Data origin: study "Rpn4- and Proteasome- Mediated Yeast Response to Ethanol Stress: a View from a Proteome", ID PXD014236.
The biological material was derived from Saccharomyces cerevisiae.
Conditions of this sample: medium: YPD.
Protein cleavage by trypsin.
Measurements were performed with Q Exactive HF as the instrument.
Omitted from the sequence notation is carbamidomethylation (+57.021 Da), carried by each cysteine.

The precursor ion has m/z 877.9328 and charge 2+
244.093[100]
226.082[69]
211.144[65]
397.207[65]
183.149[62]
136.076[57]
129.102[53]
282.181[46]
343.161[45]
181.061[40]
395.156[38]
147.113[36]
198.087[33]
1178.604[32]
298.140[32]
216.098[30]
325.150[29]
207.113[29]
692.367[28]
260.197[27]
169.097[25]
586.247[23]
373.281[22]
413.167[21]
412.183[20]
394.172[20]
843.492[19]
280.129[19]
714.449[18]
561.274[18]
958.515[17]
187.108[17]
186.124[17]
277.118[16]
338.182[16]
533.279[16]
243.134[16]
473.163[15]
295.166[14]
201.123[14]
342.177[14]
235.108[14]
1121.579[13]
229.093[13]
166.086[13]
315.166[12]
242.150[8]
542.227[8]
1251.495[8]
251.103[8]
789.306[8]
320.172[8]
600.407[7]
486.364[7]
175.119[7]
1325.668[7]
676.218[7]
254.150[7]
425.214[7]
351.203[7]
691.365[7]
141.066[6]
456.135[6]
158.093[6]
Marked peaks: 147.113 is y(1), 260.197 is y(2), 373.281 is y(3), 486.364 is y(4), 600.407 is y(5), 714.449 is y(6), 843.492 is y(7), 958.515 is y(8), 1121.579 is y(9), 1178.604 is y(10), 1325.668 is y(11), 244.093 is b(2), 343.161 is b(3), 129.102 is y(1)-H2O, 226.082 is b(2)-H2O, 325.150 is b(3)-H2O, 412.183 is b(4)-H2O, 413.167 is b(4)-NH3, 1251.495 is b(11)-H2O, 216.098 is a(2), 315.166 is a(3), 169.097 is internal VS-H2O, 187.108 is internal VS, 207.113 is internal SF-CO, 229.093 is internal NN, 235.108 is internal SF, 342.177 is internal NNL, 473.163 is internal DENN, 136.076 is imm(Y)
Likeliest peptide: QDVSFGYDENNLLLK
Posterior probability: 0.99
Lower-ranked matches: none
Modified residues: none
Theoretical neutral mass: 1753.8523 Da
Precursor mass error: -0.7 ppm
Explained intensity: 52%
Protein's organism: Saccharomyces cerevisiae
Specificity: one end was not made by the enzyme
Stretches of unproven order: Q1-D2